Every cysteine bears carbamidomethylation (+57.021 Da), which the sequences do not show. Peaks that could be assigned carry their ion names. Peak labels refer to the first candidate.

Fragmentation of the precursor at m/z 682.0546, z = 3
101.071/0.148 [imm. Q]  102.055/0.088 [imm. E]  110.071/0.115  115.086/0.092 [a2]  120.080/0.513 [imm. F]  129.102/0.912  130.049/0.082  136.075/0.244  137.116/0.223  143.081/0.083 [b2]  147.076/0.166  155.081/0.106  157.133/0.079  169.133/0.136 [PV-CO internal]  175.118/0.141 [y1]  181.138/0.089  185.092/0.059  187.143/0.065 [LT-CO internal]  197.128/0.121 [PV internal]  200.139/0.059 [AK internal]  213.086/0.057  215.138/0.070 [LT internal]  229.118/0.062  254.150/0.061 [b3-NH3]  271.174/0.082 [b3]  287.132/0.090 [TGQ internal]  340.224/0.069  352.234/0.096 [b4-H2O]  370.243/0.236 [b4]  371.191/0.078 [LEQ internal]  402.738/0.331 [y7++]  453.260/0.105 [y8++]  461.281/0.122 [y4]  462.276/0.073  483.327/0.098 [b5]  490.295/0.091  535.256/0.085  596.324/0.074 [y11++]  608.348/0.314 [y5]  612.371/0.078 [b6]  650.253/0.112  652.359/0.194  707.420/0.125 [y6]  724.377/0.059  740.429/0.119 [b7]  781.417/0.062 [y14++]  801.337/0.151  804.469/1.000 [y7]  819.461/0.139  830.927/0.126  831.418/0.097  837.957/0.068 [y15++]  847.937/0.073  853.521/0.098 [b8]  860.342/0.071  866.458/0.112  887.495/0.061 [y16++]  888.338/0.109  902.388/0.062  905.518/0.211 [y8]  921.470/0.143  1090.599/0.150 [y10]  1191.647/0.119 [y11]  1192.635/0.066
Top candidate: AAKVLEQLTGQTPVFSKAR 99%
Modifications: none
Elemental formula: C91H154N26O27
Calculated monoisotopic mass: 2043.1477 Da
Mass error: -2.8 ppm
Species: Homo sapiens
Measured neutral mass: 2043.142 Da
Residues the ladder does not order: G10-Q11, S16-A18

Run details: The biological source of the sample is Homo sapiens. Recorded for this sample: material: cell lysate; method: SILAC, Q Exactive; silac pair: MCF-10A vs MCF-7. The sample was digested using trypsin. Fragmentation type: HCD.